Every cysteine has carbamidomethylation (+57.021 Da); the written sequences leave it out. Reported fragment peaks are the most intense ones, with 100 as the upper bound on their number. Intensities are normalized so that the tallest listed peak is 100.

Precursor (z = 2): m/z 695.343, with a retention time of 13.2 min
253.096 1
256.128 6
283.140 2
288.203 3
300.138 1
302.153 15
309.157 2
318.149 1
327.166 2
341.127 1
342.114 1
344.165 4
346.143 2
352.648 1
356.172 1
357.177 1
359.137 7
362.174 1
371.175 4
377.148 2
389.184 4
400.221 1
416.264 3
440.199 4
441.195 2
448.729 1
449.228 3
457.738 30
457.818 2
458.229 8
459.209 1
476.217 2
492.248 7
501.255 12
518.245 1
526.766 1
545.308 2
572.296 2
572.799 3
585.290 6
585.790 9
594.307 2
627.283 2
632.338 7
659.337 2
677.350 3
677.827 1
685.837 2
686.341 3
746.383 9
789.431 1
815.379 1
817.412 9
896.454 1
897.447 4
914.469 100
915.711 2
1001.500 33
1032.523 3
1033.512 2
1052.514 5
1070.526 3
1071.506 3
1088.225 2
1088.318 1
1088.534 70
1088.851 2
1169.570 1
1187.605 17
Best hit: AMVSSPANSEQIR, high, 99%
Monoisotopic mass: 1388.6718 Da
Explained intensity: 81%
Bond coverage: 10 of 12
Protein match: TetR/AcrR family transcriptional regulator (HNV28_20110, A0A7Y4IL74)
Position in protein: 101-113
Order not shown by the fragments: A1-M2, I12-R13
Annotation: 256.128 (internal-SPA), 283.140 (internal-PAN), 288.203 (y2), 300.138 (internal-MVS-H2O), 302.153 (b3), 318.149 (internal-MVS), 371.175 (b4-H2O), 389.184 (b4), 416.264 (y3), 448.729 (y8-H2O(2+)), 449.228 (y8-NH3(2+)), 457.738 (y8(2+)), 476.217 (b5), 492.248 (y9-H2O(2+)), 501.255 (y9(2+)), 545.308 (y4), 585.790 (y11-NH3(2+)), 594.307 (y11(2+)), 632.338 (y5), 686.341 (p-H2O(2+)), 746.383 (y6), 817.412 (y7), 896.454 (y8-H2O), 897.447 (y8-NH3), 914.469 (y8), 1001.500 (y9), 1070.526 (y10-H2O), 1071.506 (y10-NH3), 1088.534 (y10), 1187.605 (y11)

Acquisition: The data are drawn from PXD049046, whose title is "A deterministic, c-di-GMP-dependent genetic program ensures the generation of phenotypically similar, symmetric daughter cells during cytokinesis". Organism(s): Myxococcus xanthus. The study asks how the diguanylate cyclase DmxA is recruited to the cell division site in Myxococcus xanthus and how its cytokinesis-timed c-di-GMP burst yields phenotypically similar daughter cells. Proximity labelling with miniTurbo-tagged baits (DmxA, FtsK) versus an sfGFP-miniTurbo control was used in cephalexin-treated cells to find divisome partners. The sample: material: cells; treatment: biotin 100 µM and cephalexin 35 µg/ml; time: 4 h; medium: 1% CTT liquid medium; extract: streptavidin enrichment of biotinylated proteins, on-bead tryptic digest. The peptides result from digestion with trypsin. Instrument and fragmentation method: Orbitrap Exploris 480, HCD.